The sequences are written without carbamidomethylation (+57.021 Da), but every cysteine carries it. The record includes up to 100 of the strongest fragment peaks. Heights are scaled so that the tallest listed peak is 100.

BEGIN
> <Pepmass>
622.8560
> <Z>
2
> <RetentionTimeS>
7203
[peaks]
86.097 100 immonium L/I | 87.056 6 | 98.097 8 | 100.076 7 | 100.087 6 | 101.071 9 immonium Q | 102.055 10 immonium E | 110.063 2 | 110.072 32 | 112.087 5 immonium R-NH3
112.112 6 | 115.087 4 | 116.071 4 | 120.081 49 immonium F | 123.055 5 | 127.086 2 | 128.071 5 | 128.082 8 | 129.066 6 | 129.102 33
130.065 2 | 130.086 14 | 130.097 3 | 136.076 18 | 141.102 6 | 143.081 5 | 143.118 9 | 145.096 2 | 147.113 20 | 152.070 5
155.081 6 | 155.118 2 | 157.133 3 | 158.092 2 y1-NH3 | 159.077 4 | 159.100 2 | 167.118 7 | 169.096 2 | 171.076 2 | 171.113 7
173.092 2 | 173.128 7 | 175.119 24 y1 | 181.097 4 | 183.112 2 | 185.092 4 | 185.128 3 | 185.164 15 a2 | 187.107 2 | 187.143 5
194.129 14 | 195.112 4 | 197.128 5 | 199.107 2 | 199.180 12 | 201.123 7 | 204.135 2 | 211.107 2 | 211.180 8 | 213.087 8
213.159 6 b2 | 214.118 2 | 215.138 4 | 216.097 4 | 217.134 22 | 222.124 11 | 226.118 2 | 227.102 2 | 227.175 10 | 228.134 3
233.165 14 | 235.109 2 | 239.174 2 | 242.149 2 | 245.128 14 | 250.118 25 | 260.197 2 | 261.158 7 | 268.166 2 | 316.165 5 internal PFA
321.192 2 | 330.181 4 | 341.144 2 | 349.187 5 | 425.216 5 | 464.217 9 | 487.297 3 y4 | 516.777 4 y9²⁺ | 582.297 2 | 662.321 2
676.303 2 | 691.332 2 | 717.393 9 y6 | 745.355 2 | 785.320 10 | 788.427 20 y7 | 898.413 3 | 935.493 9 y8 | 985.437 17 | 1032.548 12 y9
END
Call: LVPFATELQAR
Posterior probability: 99%
Mass error: +4.0 ppm; Share of listed intensity explained: 34%; Bonds covered: 6 of 10; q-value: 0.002; Protein match: Apolipoprotein A-IV (APOA4, A0A674GTH7); Taxon: Taeniopygia guttata; Stretches of unproven order: L1-V2, T6-E7, L8-A10
Further peaks fit a co-eluting peptide: LFSINMDYSR, charge 2, m/z 623.30; its peaks: 261.158 [b2] | 425.216 [y3] | 785.320 [y6] | 898.413 [y7] | 985.437 [y8]

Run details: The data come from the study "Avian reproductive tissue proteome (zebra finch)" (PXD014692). The sample was prepared from Taeniopygia guttata. Experimental condition: run type: fraction series; extract: RIPA buffer protein extract, SDS-PAGE in-gel tryptic digest. The protease here was trypsin. Instrument: Q Exactive, HCD.